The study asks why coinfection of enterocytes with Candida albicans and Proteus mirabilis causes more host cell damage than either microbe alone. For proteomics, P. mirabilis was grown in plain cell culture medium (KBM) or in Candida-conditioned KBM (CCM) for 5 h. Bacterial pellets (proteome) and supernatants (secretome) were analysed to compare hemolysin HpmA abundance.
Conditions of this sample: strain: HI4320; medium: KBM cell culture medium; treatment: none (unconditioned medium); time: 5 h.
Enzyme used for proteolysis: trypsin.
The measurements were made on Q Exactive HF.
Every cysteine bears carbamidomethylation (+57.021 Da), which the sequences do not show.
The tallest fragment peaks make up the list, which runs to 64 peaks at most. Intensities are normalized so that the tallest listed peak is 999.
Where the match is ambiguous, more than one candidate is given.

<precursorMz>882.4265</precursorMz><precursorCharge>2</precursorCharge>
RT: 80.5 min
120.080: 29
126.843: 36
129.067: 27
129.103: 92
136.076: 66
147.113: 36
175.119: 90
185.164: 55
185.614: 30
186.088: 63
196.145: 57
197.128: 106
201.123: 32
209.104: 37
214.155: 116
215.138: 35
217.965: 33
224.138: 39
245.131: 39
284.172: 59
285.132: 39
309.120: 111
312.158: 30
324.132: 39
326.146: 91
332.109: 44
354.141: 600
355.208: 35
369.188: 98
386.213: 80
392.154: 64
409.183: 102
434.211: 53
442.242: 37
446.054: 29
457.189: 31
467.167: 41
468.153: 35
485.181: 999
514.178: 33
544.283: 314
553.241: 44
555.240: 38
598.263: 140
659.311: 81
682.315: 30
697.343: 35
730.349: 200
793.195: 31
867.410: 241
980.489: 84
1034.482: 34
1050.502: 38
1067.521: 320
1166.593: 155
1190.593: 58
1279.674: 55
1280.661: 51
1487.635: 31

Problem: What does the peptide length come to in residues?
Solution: It has 17 residues.

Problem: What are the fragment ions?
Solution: [(485.181, "b(5)"), (354.141, "b(4)"), (1067.521, "y(10)"), (544.283, "y(5)"), (867.410, "y(8)"), (730.349, "y(7)"), (1166.593, "y(11)"), (598.263, "b(6)"), (369.188, "y(3)-NH3"), (326.146, "a(4)"), (175.119, "y(1)"), (980.489, "y(9)"), (659.311, "y(6)"), (386.213, "y(3)"), (186.088, "int. AN"), (1279.674, "y(12)"), (434.211, "y(8)^2"), (467.167, "b(5)-H2O"), (324.132, "int. HAD"), (245.131, "int. ML"), (1050.502, "y(10)-NH3"), (209.104, "int. HA"), (468.153, "b(5)-NH3"), (201.123, "int. SI"), (457.189, "a(5)"), (129.067, "int. GA")]

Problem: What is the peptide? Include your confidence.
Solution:
- (pyro)-QGANMLVSIHADSAPNR	0.99

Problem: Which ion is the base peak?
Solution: mz=485.181; ion=b(5); description=the first 5 residues (QGANM), charge 1+

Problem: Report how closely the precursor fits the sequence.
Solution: The m/z should be 882.4283 in theory, so the error is -2.1 ppm.

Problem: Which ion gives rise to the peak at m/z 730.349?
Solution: Identity of m/z 730.349: y(7) - the last 7 residues (ADSAPNR), charge 1+.

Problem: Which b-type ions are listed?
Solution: b4, b5 and b6.